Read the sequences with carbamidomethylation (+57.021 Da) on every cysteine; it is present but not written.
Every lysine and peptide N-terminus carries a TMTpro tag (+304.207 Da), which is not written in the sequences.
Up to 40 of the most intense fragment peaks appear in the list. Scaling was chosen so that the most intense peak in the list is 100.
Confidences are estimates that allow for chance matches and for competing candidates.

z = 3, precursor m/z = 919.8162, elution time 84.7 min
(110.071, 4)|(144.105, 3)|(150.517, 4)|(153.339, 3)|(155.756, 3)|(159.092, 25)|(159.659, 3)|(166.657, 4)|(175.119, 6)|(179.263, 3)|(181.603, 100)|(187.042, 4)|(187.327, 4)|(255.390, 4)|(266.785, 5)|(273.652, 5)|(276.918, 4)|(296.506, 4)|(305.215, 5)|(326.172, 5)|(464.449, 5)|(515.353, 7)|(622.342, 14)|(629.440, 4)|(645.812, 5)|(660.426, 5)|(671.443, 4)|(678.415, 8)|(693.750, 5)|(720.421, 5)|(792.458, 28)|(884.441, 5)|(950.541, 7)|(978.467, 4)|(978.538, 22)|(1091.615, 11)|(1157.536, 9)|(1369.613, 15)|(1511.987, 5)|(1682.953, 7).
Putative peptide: PIYGGWLLLAPDGTDFDNPVHR
Certainty: 90%
Chemical formula: C122[13C]7H190N30[15N]2O35
Mass error: +0.8 ppm
Intensity explained: 44%
Cleavages seen: 10 of 21
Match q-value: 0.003
Taxon: Mus musculus
Peak identities: {"b5": 792.458, "immonium W": 159.092, "b6": 978.538, "y12": 1369.613, "y5": 622.342, "b7": 1091.615, "y10": 1157.536, "b3": 678.415, "a6": 950.541, "b2": 515.353, "y1": 175.119, "y7": 884.441, "cleaved tag": 305.215, "immonium H": 110.071}

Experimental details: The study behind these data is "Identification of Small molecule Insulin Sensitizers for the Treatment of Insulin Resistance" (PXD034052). Sampled organism(s): Mus musculus. Conditions of this sample: multiplex: pooled TMTpro-16plex channels of mixed experimental conditions. Proteolytic enzyme: trypsin. Mass spectrometer Orbitrap Eclipse, fragmentation HCD.